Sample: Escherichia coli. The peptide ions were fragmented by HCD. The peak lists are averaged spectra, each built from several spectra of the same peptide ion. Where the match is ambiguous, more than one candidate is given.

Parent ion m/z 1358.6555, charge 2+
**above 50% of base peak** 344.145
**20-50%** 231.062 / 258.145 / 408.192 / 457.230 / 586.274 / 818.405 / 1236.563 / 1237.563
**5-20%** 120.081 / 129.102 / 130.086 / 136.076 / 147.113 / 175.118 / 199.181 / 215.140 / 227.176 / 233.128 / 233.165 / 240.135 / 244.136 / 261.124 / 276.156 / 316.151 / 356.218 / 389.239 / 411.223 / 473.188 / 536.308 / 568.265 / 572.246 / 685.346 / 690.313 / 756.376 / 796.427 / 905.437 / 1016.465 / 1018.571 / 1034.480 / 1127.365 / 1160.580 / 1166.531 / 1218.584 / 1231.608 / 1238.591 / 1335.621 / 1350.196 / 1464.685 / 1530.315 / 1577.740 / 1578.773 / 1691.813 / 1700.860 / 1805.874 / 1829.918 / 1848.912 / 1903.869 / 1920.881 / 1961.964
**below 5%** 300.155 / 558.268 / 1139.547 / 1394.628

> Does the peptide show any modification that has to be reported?
Yes, list a sodium ion in place of a proton on E11.

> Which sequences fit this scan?
DDLLEVAMELENIALNDPYFIEK, carrying a sodium ion in place of a proton (+21.982 Da) at an undetermined site (99%)

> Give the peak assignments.
m/z 120.081: immonium F
m/z 129.102: y1-H2O
m/z 130.086: y1-NH3
m/z 136.076: immonium Y
m/z 147.113: y1
m/z 199.181: internal LL-CO
m/z 227.176: internal LL
m/z 231.062: b2
m/z 233.128: internal PY-CO
m/z 258.145: y2-H2O
m/z 261.124: internal PY
m/z 276.156: y2
m/z 300.155: internal EVA
m/z 316.151: a3
m/z 344.145: b3
m/z 356.218: internal LLE
m/z 389.239: y3
m/z 408.192: internal PYF
m/z 457.230: b4
m/z 536.308: y4
m/z 568.265: b5-H2O
m/z 586.274: b5
m/z 685.346: b6
m/z 756.376: b7
m/z 796.427: y6
m/z 1016.465: b9
m/z 1394.628: b12
m/z 1578.773: b14
m/z 1691.813: b15
m/z 1700.860: y14
m/z 1805.874: b16
m/z 1829.918: y15
m/z 1903.869: b17-NH3
m/z 1920.881: b17

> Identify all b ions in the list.
b2, b3, b4, b5, b6, b7, b9, b12, b14, b15, b16 and b17.

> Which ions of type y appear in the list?
y1, y2, y3, y4, y6, y14 and y15.